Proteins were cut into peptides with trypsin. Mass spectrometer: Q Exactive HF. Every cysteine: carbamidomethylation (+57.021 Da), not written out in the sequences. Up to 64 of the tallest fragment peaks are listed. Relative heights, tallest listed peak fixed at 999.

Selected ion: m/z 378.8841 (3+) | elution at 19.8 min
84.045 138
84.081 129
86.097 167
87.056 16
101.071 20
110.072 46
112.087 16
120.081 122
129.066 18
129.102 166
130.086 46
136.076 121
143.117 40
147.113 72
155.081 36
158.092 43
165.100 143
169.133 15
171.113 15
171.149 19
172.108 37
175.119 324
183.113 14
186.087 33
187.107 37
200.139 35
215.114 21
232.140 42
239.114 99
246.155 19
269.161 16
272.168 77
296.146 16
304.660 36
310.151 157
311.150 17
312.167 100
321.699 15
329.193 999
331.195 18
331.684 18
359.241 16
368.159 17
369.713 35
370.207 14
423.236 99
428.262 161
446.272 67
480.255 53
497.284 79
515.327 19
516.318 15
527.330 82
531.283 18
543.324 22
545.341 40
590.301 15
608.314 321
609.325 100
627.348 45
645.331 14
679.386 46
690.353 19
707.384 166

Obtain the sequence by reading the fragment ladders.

Precursor m/z 378.8841, charge 3+, neutral mass 1133.630 Da.

y-ion ladder, read starting at the C-terminus, from H2O plus a proton (19.018):
y1 175.119: +156.101 = R
y2 232.140: +57.021 = G
y3 329.193: +97.053 = P
y4 428.262: +99.069 = V
y5 527.330: +99.068 = V
Remainder from the last y ion to MH+: 607.31 = a gap that this step does not resolve

b ions, from the N-terminus, starting at a proton (1.007):
b2 239.114: +238.107 = a gap that could be H + T
b3 310.151: +71.037 = A
b4 423.236: +113.085 = L/I
b5 480.255: +57.019 = G
b6 608.314: +128.059 = Q
b7 707.384: +99.070 = V

Together the steps give [gap 238.107]ALGQVVPGR, with each open stretch written as its mass. Any L could be I.

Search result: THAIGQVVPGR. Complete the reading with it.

238.107 Da is TH, whose residues add up to 238.107.
Total: 1133.631 Da calculated, 1133.630 Da from the precursor.

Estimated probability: 0.99
Explained peaks: 84.045 immonium Q-NH3 | 86.097 immonium L/I | 101.071 immonium Q | 110.072 immonium H | 112.087 immonium R-NH3 | 143.117 int(IG-CO) | 155.081 int(PG) | 158.092 y1-NH3 | 165.100 y3²⁺ | 171.113 int(IG) | 175.119 y1 | 186.087 int(GQ) | 215.114 y2-NH3 | 232.140 y2 | 239.114 b2 | 296.146 b6-NH3²⁺ | 304.660 b6²⁺ | 310.151 b3 | 312.167 y3-NH3 | 329.193 y3 | 370.207 int(AIGQ) | 423.236 b4 | 428.262 y4 | 480.255 b5 | 527.330 y5 | 590.301 b6-H2O | 608.314 b6 | 679.386 a7 | 690.353 b7-NH3 | 707.384 b7